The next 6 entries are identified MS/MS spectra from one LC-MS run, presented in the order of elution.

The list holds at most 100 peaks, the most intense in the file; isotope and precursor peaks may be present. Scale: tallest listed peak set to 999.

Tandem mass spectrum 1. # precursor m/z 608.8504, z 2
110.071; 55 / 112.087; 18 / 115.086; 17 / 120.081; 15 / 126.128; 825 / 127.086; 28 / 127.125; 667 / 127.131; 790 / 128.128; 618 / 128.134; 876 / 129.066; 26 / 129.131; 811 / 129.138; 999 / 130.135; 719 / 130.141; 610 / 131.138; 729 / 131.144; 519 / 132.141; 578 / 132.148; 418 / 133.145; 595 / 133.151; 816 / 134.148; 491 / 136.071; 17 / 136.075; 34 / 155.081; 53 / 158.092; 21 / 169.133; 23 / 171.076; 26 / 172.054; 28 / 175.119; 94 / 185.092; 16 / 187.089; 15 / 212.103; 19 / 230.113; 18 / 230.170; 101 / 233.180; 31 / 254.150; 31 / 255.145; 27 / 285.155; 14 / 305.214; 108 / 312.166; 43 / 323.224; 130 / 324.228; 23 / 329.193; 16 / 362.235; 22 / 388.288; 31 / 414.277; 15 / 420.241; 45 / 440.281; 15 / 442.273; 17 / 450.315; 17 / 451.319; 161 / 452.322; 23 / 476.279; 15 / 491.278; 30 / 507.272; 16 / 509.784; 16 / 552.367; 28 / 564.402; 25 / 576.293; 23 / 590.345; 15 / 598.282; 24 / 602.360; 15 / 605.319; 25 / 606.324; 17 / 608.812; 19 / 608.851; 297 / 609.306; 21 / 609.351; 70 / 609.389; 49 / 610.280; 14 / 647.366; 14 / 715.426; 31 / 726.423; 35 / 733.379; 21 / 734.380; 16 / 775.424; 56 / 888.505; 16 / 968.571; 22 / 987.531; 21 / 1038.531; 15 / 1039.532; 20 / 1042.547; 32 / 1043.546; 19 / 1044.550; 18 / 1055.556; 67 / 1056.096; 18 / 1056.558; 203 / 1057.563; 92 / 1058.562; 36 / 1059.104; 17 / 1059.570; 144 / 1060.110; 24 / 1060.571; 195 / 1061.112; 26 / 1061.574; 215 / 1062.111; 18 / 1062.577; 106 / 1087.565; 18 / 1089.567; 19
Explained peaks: 175.12 y1 +R, 329.19 y3 +GP, 442.27 y4 +I, 726.42 y7 +VGQ, 362.24 b1 +(+304.21)-G, 491.28 b2 +E, 590.35 b3 +V, 647.37 b4 +G, 775.42 b5 +Q, 888.51 b6 +I, 158.09 y1-17, 255.15 y2-17, 312.17 y3-17, 608.85 precursor^2+, 112.09 Imm-R-17, 305.21 tag ion, 126.13 reporter ion, 127.13 reporter ion, 127.13 reporter ion, 128.13 reporter ion, 128.13 reporter ion, 129.13 reporter ion, 129.14 reporter ion, 130.14 reporter ion, 130.14 reporter ion, 131.14 reporter ion, 131.14 reporter ion, 132.14 reporter ion, 132.15 reporter ion, 133.15 reporter ion, 133.15 reporter ion, 134.15 reporter ion, 609.35 precursor^2+ isotope
Peptide candidates: {"(+304.21)-GEVGQIGPR": "90%"}
Calculated mass: 1215.6896 Da | Source protein: Collagen alpha-1(XI) chain (COL11A1, P12107) | Residues: 799-807 | Neutral mass: 1215.686 Da

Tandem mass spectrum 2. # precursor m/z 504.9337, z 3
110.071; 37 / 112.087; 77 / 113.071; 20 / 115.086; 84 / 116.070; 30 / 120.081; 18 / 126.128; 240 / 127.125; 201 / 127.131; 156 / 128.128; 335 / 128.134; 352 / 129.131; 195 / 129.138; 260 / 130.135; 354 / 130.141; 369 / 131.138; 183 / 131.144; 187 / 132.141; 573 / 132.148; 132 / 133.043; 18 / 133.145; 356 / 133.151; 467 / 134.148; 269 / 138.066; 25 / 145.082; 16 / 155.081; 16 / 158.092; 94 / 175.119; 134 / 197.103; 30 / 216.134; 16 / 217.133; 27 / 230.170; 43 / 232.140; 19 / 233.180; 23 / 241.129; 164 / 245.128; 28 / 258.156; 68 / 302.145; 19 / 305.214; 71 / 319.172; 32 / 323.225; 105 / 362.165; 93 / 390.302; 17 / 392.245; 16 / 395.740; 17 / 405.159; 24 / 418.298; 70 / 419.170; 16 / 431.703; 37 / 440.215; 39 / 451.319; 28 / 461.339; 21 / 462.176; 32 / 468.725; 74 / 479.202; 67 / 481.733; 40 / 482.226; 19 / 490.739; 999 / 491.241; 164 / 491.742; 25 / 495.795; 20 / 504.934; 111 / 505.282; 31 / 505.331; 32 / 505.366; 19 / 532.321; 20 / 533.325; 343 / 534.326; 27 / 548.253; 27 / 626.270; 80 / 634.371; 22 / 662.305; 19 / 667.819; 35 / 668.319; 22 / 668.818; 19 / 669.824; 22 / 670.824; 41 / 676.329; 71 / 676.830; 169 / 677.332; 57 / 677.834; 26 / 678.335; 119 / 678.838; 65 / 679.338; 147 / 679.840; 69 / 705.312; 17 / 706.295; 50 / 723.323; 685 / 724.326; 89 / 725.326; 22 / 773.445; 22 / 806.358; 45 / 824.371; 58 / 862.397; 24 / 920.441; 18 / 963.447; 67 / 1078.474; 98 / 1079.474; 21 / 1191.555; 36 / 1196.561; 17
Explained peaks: 175.12 y1 +R, 232.14 y2 +G, 319.17 y3 +S, 479.20 y4 +C(+57.02), 626.27 y5 +F, 723.32 y6 +P, 362.17 y6^2+, 440.22 y7^2+ +R, 490.74 y8^2+ +T, 548.25 y9^2+ +D, 418.30 b1 +(+304.21)-L, 533.33 b2 +D, 634.37 b3 +T, 395.74 b4^2+ +R, 158.09 y1-17, 302.15 y3-17, 462.18 y4-17, 705.31 y6-18, 706.30 y6-17, 862.40 y7-17, 431.70 y7-17^2+, 963.45 y8-17, 481.73 y8-18^2+, 482.23 y8-17^2+, 1078.47 y9-17, 773.45 b4-17, 390.30 a1, 504.93 precursor^3+, 217.13 internal PF-28, 245.13 internal PF, 258.16 internal TR, 405.16 internal PFC(+57.02), 112.09 Imm-R-17, 120.08 Imm-F, 133.04 Imm-C(cam), 305.21 tag ion, 126.13 reporter ion, 127.13 reporter ion, 127.13 reporter ion, 128.13 reporter ion, 128.13 reporter ion, 129.13 reporter ion, 129.14 reporter ion, 130.14 reporter ion, 130.14 reporter ion, 131.14 reporter ion, 131.14 reporter ion, 132.14 reporter ion, 132.15 reporter ion, 133.15 reporter ion, 133.15 reporter ion, 134.15 reporter ion, 491.24 y8^2+ isotope, 491.74 y8^2+ 2nd isotope, 534.33 b2 isotope, 724.33 y6 isotope, 725.33 y6 2nd isotope, 1079.47 y9-17 isotope
Peptide candidates: {"(+304.21)-LDTRPFC(+57.02)SGR": "99%"}
Calculated mass: 1511.7839 Da | Source protein: Tenascin (TNC, P24821) | Residues: 155-164 | Neutral mass: 1511.779 Da

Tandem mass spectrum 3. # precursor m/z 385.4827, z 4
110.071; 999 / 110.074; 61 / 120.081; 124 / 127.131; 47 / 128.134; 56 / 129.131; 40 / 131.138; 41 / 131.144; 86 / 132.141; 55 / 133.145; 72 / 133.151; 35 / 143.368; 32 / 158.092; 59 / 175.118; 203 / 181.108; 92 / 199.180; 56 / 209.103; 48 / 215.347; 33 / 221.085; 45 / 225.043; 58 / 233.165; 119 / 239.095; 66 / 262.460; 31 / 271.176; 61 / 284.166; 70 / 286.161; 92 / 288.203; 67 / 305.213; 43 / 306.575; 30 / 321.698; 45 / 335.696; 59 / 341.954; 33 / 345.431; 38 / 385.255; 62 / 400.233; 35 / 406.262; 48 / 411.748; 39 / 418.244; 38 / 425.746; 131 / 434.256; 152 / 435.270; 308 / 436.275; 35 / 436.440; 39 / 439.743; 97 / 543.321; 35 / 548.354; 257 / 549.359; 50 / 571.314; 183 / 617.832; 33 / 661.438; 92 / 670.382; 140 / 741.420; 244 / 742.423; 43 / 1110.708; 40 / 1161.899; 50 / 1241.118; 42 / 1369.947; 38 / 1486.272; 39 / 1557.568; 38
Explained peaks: 175.12 y1 +R, 288.20 y2 +L, 435.27 y3 +F, 548.35 y4 +L, 661.44 y5 +L, 434.26 b1 +(+304.21)-E, 571.31 b2 +H, 286.16 b2^2+, 670.38 b3 +V, 335.70 b3^2+, 741.42 b4 +A, 439.74 b5^2+ +H, 158.09 y1-17, 271.18 y2-17, 418.24 y3-17, 406.26 a1, 543.32 a2, 181.11 internal AH-28, 209.10 internal AH, 110.07 Imm-H, 120.08 Imm-F, 305.21 tag ion, 127.13 reporter ion, 128.13 reporter ion, 129.13 reporter ion, 131.14 reporter ion, 131.14 reporter ion, 132.14 reporter ion, 133.15 reporter ion, 133.15 reporter ion, 436.28 y3 isotope, 549.36 y4 isotope, 742.42 b4 isotope
Peptide candidates: {"(+304.21)-EHVAHLLFLR": "99%"}
Calculated mass: 1537.9054 Da | Source protein: Alpha-1-acid glycoprotein 2 (ORM2, P19652) | Residues: 114-123 | Neutral mass: 1537.902 Da

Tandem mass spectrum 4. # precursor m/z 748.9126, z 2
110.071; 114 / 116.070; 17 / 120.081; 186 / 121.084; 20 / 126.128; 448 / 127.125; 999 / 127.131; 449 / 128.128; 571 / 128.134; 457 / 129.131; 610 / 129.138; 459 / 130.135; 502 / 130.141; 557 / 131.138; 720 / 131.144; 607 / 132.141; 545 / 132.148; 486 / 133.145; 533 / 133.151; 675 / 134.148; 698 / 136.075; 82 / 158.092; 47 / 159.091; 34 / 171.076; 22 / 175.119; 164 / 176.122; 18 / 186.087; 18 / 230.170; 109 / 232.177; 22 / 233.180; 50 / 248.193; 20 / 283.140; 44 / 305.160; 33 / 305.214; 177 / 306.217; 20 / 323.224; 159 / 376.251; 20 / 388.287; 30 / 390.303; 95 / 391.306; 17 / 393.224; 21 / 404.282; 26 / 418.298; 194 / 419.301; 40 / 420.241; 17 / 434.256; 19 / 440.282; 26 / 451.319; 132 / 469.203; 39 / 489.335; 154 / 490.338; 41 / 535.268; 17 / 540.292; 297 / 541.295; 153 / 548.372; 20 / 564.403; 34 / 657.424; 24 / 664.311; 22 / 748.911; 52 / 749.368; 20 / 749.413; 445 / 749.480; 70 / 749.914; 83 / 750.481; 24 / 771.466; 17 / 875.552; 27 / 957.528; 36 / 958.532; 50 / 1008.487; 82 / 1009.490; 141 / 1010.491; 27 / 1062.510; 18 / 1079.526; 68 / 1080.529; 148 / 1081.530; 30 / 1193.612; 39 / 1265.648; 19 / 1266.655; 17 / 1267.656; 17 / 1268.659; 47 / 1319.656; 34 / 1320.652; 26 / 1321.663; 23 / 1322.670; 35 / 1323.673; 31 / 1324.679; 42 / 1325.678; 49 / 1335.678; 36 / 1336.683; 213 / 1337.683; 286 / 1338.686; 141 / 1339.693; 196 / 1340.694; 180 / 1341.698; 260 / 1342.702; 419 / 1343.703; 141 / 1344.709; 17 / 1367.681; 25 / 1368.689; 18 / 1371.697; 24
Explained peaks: 175.12 y1 +R, 393.22 y3 +AF, 540.29 y4 +F, 1008.49 y9, 1079.53 y10 +A, 418.30 b1 +(+304.21)-I, 489.34 b2 +A, 657.42 b4 +PA, 771.47 b5 +N, 957.53 b7 +AD, 158.09 y1-17, 305.16 y2-17, 390.30 a1, 748.91 precursor^2+, 283.14 internal PAN, 469.20 internal PANAD, 120.08 Imm-F, 305.21 tag ion, 126.13 reporter ion, 127.13 reporter ion, 127.13 reporter ion, 128.13 reporter ion, 128.13 reporter ion, 129.13 reporter ion, 129.14 reporter ion, 130.14 reporter ion, 130.14 reporter ion, 131.14 reporter ion, 131.14 reporter ion, 132.14 reporter ion, 132.15 reporter ion, 133.15 reporter ion, 133.15 reporter ion, 134.15 reporter ion, 121.08 Imm-F isotope, 176.12 y1 isotope, 306.22 tag ion isotope, 391.31 a1 isotope, 419.30 b1 isotope, 490.34 b2 isotope, 541.30 y4 isotope
Peptide candidates: {"(+304.21)-IAPANADFAFR": "99%"}
Calculated mass: 1495.8108 Da | Source protein: Kallistatin (SERPINA4, P29622) | Residues: 51-61 | Neutral mass: 1495.811 Da

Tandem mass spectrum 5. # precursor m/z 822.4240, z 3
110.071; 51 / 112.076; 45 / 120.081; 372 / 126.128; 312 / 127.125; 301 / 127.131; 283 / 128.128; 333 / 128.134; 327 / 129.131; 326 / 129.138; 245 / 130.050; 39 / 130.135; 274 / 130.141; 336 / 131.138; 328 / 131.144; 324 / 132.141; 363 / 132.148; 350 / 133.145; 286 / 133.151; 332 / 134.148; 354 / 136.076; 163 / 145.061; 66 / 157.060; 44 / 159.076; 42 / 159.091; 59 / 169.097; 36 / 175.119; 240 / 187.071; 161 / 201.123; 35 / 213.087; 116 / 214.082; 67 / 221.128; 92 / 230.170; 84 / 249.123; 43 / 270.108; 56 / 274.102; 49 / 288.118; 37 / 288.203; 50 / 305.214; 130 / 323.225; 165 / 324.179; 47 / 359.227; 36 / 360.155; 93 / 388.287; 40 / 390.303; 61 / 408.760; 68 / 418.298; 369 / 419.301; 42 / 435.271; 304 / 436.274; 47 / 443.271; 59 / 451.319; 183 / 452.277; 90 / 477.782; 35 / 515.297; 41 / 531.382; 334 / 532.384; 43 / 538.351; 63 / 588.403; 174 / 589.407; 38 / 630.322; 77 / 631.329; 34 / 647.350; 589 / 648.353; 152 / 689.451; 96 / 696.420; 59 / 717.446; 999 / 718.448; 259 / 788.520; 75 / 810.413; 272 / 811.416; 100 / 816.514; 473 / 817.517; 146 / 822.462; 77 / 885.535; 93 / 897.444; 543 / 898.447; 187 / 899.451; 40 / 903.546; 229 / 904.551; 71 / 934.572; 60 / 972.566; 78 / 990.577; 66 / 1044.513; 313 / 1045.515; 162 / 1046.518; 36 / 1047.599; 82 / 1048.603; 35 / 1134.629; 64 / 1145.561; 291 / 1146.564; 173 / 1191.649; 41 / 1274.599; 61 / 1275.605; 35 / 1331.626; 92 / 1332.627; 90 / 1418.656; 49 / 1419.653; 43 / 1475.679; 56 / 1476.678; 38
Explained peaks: 175.12 y1 +R, 288.20 y2 +L, 435.27 y3 +F, 647.35 y5 +PD, 324.18 y5^2+, 810.41 y6 +Y, 897.44 y7 +S, 1044.51 y8 +F, 1145.56 y9 +T, 1274.60 y10 +E, 1331.63 y11 +G, 1418.66 y12 +S, 1475.68 y13 +G, 418.30 b1 +(+304.21)-L, 531.38 b2 +I, 588.40 b3 +G, 717.45 b4 +E, 816.51 b5 +V, 903.55 b6 +S, 990.58 b7 +S, 1047.60 b8 +G, 1134.63 b9 +S, 1191.65 b10 +G, 630.32 y5-17, 885.54 b6-18, 972.57 b7-18, 390.30 a1, 689.45 a4, 788.52 a5, 145.06 internal SG, 159.08 internal GE-28, 187.07 internal GE, 213.09 internal PD, 221.13 internal TF-28, 249.12 internal TF, 270.11 internal GET-18, 274.10 internal SGE, 288.12 internal GET, 360.16 internal PDF, 120.08 Imm-F, 136.08 Imm-Y, 305.21 tag ion, 126.13 reporter ion, 127.13 reporter ion, 127.13 reporter ion, 128.13 reporter ion, 128.13 reporter ion, 129.13 reporter ion, 129.14 reporter ion, 130.14 reporter ion, 130.14 reporter ion, 131.14 reporter ion, 131.14 reporter ion, 132.14 reporter ion, 132.15 reporter ion, 133.15 reporter ion, 133.15 reporter ion, 134.15 reporter ion, 419.30 b1 isotope, 436.27 y3 isotope, 532.38 b2 isotope, 589.41 b3 isotope, 631.33 y5-17 isotope, 648.35 y5 isotope, 718.45 b4 isotope, 811.42 y6 isotope, 817.52 b5 isotope, 898.45 y7 isotope, 899.45 y7 2nd isotope, 904.55 b6 isotope, 1045.52 y8 isotope, 1046.52 y8 2nd isotope, 1048.60 b8 isotope, 1146.56 y9 isotope, 1275.61 y10 isotope, 1332.63 y11 isotope, 1419.65 y12 isotope, 1476.68 y13 isotope
Peptide candidates: {"(+304.21)-LIGEVSSGSGETFSYPDFLR": "99%"}
Calculated mass: 2464.2447 Da | Source protein: Allograft inflammatory factor 1 (AIF1, P55008) | Residues: 89-108 | Neutral mass: 2464.250 Da

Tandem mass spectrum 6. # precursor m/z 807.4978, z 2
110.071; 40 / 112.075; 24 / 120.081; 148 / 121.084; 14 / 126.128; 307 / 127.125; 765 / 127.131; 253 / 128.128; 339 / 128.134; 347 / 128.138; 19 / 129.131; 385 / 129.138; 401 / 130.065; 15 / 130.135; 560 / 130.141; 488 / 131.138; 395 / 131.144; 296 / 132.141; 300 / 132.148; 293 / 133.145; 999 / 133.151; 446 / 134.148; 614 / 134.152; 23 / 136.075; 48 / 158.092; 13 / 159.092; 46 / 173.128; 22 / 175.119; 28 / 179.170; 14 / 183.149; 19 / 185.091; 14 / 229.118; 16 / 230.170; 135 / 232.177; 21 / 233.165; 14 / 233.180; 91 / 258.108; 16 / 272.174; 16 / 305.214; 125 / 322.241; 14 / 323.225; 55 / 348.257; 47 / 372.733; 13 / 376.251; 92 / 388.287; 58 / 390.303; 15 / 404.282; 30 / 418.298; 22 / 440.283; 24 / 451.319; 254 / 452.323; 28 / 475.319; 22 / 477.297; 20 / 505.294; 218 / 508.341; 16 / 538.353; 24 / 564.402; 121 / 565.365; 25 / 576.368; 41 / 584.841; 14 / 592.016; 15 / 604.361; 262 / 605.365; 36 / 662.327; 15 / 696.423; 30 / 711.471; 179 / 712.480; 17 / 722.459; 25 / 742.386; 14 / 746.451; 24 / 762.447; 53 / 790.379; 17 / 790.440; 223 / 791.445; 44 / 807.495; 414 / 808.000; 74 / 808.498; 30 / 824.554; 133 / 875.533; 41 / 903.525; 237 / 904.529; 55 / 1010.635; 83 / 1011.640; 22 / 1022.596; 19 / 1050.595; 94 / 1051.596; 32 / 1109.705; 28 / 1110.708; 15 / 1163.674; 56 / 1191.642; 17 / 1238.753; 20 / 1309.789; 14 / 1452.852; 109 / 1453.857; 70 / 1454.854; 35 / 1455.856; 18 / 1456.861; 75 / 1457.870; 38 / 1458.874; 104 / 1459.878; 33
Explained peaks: 451.32 y1 +K(+304.21), 564.40 y2 +L, 711.47 y3 +F, 824.55 y4 +L, 1010.64 y5 +W, 1109.71 y6 +V, 1238.75 y7 +E, 376.25 b1 +(+304.21)-A, 505.29 b2 +E, 604.36 b3 +V, 790.44 b4 +W, 903.53 b5 +L, 1050.60 b6 +F, 1163.67 b7 +L, 348.26 a1, 477.30 a2, 576.37 a3, 762.45 a4, 875.53 a5, 1022.60 a6, 807.50 precursor^2+, 229.12 internal EV, 120.08 Imm-F, 159.09 Imm-W, 305.21 tag ion, 126.13 reporter ion, 127.13 reporter ion, 127.13 reporter ion, 128.13 reporter ion, 128.13 reporter ion, 128.14 reporter ion, 129.13 reporter ion, 129.14 reporter ion, 130.14 reporter ion, 130.14 reporter ion, 131.14 reporter ion, 131.14 reporter ion, 132.14 reporter ion, 132.15 reporter ion, 133.15 reporter ion, 133.15 reporter ion, 134.15 reporter ion, 134.15 reporter ion, 121.08 Imm-F isotope, 452.32 y1 isotope, 605.37 b3 isotope, 712.48 y3 isotope, 791.45 b4 isotope, 808.00 precursor^2+ isotope, 808.50 precursor^2+ 2nd isotope, 904.53 b5 isotope, 1011.64 y5 isotope, 1051.60 b6 isotope, 1110.71 y6 isotope
Peptide candidates: {"(+304.21)-AEVWLFLK(+304.21)": "99%"}
Calculated mass: 1612.9838 Da | Source protein: Inhibin beta A chain (INHBA, P08476) | Residues: 153-160 | Neutral mass: 1612.981 Da

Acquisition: The sample analysed here came from Homo sapiens. Enzyme used for proteolysis: trypsin. MS2 spectra: HCD, acquired on Orbitrap Exploris 480.